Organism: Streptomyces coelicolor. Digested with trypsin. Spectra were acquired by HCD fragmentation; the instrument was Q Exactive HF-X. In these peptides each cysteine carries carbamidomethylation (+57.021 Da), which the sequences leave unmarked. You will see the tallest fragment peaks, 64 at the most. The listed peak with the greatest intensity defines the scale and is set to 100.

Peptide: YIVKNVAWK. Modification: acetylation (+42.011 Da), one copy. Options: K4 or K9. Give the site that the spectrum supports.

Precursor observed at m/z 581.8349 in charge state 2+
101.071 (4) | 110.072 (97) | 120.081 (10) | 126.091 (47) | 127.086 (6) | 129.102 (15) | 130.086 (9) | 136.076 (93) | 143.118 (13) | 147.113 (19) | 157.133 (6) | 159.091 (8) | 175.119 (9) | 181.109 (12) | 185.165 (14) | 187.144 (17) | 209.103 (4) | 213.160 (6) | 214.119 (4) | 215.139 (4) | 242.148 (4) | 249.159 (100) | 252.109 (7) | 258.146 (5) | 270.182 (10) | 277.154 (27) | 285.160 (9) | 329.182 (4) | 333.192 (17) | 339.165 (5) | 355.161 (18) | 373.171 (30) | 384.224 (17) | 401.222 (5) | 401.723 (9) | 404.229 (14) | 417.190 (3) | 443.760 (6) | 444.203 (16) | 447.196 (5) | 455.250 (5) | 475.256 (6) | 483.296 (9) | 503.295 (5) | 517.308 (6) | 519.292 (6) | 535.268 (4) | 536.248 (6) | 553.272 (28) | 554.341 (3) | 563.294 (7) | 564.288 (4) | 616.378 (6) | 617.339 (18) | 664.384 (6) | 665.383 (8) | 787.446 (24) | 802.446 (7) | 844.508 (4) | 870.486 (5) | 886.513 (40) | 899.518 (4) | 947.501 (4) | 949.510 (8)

y1 at 147.113, y2 at 333.192 and y5 at 617.339 can be explained by K4 but not by K9. The modification is assigned to K4: YIVK[Acetyl]NVAWK.

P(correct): 0.99
Annotation: {"immonium K(ac)-NH3": 126.091, "y1-H2O": 129.102, "y1-NH3": 130.086, "immonium Y": 136.076, "immonium K(ac)": 143.118, "y1": 147.113, "immonium W": 159.091, "internal-IV-CO": 185.165, "internal-IV": 213.160, "internal-NV": 214.119, "a2": 249.159, "internal-VK[Acetyl]": 270.182, "b2": 277.154, "y2": 333.192, "internal-VK[Acetyl]N": 384.224, "y3": 404.229, "y7²⁺": 443.760, "y4": 503.295, "y5": 617.339, "y6": 787.446, "y7": 886.513}